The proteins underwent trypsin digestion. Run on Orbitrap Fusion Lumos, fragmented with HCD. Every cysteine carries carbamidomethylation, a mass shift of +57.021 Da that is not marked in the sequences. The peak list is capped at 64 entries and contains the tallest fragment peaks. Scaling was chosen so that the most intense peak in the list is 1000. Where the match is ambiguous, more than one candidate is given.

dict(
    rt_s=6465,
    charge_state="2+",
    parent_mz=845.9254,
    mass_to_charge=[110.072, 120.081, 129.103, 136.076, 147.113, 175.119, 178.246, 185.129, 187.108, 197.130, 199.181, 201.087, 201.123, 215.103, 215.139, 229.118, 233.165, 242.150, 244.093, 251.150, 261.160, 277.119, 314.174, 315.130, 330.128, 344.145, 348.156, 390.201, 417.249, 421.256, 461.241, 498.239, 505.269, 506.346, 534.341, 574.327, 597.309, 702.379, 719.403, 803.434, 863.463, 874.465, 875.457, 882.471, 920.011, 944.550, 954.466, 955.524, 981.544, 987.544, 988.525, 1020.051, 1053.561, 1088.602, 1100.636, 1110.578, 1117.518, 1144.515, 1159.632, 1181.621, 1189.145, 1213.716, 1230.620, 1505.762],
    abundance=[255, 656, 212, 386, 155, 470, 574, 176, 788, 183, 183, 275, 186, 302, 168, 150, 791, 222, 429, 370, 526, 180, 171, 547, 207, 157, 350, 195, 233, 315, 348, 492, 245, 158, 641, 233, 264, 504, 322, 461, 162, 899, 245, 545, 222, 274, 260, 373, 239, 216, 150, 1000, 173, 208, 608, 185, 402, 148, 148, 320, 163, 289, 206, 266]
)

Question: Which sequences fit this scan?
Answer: LFEALYDELVGYMK
Match probability: 99%
Other possibilities: nothing close

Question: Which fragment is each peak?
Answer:
233.165: a2
120.081: immonium F
261.160: b2
498.239: y4
1117.518: y9
136.076: immonium Y
348.156: int(FEA)
461.241: b4
597.309: y5
954.466: y8
574.327: b5
129.103: y1-H2O
1230.620: y10
390.201: b3
314.174: int(EAL)
147.113: y1
Probable second peptide in the scan: AGGLTAADDISDGLVAEVYTLATASR, charge 3, m/z 846.43; its peaks: y1 175.119, y7 719.403, y8 882.471, y9 981.544, y10 1110.578, b13 1144.515, y11 1181.621